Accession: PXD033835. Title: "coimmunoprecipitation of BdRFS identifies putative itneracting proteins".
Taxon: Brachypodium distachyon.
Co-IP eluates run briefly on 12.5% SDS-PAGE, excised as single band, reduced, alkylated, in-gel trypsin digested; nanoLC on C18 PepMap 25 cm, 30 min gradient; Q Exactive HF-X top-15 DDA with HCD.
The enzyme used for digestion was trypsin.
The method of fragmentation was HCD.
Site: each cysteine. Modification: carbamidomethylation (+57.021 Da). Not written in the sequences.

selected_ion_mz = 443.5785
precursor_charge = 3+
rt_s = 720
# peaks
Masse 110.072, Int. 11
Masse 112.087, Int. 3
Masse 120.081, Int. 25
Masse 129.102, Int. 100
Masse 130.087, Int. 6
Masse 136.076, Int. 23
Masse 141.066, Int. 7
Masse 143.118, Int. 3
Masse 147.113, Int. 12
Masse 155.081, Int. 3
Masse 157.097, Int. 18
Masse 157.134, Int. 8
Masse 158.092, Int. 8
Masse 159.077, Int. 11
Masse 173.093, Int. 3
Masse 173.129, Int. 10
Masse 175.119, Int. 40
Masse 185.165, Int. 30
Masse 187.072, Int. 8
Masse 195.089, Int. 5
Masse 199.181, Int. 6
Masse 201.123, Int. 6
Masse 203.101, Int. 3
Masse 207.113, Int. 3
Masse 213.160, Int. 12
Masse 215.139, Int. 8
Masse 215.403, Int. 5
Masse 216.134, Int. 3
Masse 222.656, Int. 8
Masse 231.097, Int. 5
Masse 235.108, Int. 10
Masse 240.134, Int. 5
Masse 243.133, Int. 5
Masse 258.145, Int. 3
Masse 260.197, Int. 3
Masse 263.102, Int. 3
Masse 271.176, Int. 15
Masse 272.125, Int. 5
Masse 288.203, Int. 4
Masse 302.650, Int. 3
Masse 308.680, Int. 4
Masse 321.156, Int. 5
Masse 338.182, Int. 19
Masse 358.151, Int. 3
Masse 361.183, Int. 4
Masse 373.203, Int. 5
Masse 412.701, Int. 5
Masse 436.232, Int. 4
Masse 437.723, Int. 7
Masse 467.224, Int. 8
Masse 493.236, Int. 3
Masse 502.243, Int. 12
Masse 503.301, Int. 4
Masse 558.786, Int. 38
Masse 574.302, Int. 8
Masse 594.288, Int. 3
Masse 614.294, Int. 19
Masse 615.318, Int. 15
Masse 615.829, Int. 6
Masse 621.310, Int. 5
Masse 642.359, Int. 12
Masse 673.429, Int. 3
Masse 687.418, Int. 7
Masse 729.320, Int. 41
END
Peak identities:
- y1, 175.119
- y3++, 222.656
- y5++, 308.680
- y6++, 373.203
- y7++, 437.723
- y8++, 502.243
- y9++, 558.786
- b2, 213.160
- y1-NH3, 158.092
- y8-H2O++, 493.236
- a2, 185.165
- imm. R-NH3, 112.087
Leading candidate: VLLEEEGDLRR, probability 0.99
Mods: none; Formula: C56H97N17O20; Theoretical neutral mass: 1327.7096 Da; Error: +3.1 ppm; Explained intensity: 25%; Bonds covered: 7 of 10; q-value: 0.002; Source protein: PsbP C-terminal domain-containing protein (LOC100835059, I1IHH7); Location: 246-256; Precursor neutral mass: 1327.714 Da; Order taken from the database: V1-L2, G7-D8, L9-R10